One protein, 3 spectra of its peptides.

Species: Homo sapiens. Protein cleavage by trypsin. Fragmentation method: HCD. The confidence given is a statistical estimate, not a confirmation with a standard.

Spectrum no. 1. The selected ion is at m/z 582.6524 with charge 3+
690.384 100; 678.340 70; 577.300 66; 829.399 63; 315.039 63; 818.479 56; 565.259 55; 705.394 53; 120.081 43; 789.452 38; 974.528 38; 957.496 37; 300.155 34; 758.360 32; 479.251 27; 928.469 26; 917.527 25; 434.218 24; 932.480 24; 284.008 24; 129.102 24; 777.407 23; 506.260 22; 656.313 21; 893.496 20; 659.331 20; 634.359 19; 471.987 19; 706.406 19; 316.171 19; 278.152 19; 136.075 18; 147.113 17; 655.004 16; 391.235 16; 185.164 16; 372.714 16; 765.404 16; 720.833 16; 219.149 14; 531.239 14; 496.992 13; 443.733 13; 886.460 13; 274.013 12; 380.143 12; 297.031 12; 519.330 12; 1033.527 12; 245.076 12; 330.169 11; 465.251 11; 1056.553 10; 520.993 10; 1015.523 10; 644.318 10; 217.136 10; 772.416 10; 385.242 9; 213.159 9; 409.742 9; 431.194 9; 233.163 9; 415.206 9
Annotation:
  120.08 imm(F)
  129.10 y1-H2O
  147.11 y1
  278.15 y2
  300.16 LAD internal
  330.17 b5 2+
  391.24 y3
  431.19 ADIM internal
  443.73 b8 2+
  479.25 b9 2+
  506.26 y4
  531.24 HM[+15.9949]VF internal
  577.30 y5
  659.33 b5
  690.38 y6
  772.42 b6
  789.45 y7
  886.46 b8
  893.50 b9-CH4SO
  957.50 b9
  974.53 y10
Candidates, best first: {"KHM[+15.9949]VFLGGAVLADIMK": 0.99}

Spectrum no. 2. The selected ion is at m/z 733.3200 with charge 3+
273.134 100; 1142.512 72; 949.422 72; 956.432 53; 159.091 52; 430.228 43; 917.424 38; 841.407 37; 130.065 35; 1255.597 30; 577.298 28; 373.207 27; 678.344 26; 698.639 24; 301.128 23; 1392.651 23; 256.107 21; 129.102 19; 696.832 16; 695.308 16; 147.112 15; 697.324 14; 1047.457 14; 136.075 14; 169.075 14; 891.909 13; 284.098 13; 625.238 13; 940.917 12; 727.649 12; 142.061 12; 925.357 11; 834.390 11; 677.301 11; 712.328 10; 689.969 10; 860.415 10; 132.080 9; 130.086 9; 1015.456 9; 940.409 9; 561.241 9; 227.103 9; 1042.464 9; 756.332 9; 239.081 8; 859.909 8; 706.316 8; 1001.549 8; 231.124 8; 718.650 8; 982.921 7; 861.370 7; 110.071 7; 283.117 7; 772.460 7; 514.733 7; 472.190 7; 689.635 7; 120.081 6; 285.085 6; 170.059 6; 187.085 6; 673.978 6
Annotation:
  110.07 imm(H)
  120.08 imm(F)
  129.10 y1-H2O
  130.09 y1-NH3
  136.08 imm(Y)
  147.11 y1
  159.09 imm(W)
  227.10 PE internal
  273.13 a2
  283.12 b2-H2O
  301.13 b2
  373.21 y3
  430.23 y4
  472.19 b7 2+
  577.30 y5
  678.34 y6
  695.31 y16 3+
  696.83 y11 2+
  727.65 parent-NH3 3+
  834.39 y13 2+
  841.41 y7
  859.91 y14-CH4SO 2+
  860.42 y14-CH4SO 2+ M+1
  891.91 y14 2+
  917.42 y15-CH4SO 2+
  925.36 b7-H2O
  940.41 y15-H2O 2+
  940.92 y15-NH3 2+
  949.42 y15 2+
  956.43 y8
  1042.46 y16 2+
  1142.51 y9
  1255.60 y10
  1392.65 y11
Candidates, best first: {"NWDDM[+15.9949]KHLWDYTFGPEK": 0.90}

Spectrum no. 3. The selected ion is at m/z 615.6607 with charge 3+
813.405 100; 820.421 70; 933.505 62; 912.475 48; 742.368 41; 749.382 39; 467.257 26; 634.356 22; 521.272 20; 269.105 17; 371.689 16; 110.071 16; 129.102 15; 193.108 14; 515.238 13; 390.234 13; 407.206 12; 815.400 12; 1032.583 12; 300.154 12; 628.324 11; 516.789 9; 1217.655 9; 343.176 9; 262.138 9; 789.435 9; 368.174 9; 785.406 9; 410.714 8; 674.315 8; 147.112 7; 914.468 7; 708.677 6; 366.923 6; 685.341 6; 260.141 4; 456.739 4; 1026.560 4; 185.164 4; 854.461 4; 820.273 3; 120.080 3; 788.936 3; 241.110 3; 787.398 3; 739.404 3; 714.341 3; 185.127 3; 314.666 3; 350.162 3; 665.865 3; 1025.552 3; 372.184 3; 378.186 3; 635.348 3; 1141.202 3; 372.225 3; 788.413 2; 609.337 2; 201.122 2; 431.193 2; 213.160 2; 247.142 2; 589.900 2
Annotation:
  110.07 imm(H)
  120.08 imm(F)
  129.10 y1-H2O
  147.11 y1
  185.13 LA internal
  185.16 VL-CO internal
  213.16 VL internal
  241.11 a2
  247.14 VF internal
  260.14 MK internal
  262.14 y2
  269.11 b2
  300.15 LAD internal
  314.67 b5 2+
  343.18 b6 2+
  350.16 b3-H2O
  368.17 b3
  371.69 b7 2+
  372.23 y3-H2O
  378.19 MVF internal
  390.23 y3
  407.21 b8 2+
  410.71 y7 2+
  431.19 ADIM internal
  456.74 b9 2+
  467.26 y8 2+
  515.24 b4
  516.79 y9 2+
  521.27 y4
  628.32 b5
  634.36 y5
  665.87 y13 2+
  685.34 b6
  739.40 y14 2+
  742.37 b7
  749.38 y6
  785.41 a8
  788.94 y15 2+
  813.41 b8
  820.42 y7
  854.46 y16 2+
  912.48 b9
  933.51 y8
  1025.55 b10
  1217.66 y12
Candidates, best first: {"HMVFLGGAVLADIMKDK": 0.99}

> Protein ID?
Actin-related protein 2 (ACTR2, P61160).

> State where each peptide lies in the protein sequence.
NWDDMKHLWDYTFGPEK (81-97), KHMVFLGGAVLADIMK (351-366), HMVFLGGAVLADIMKDK (352-368).

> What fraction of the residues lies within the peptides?
35 of 394 residues (9%).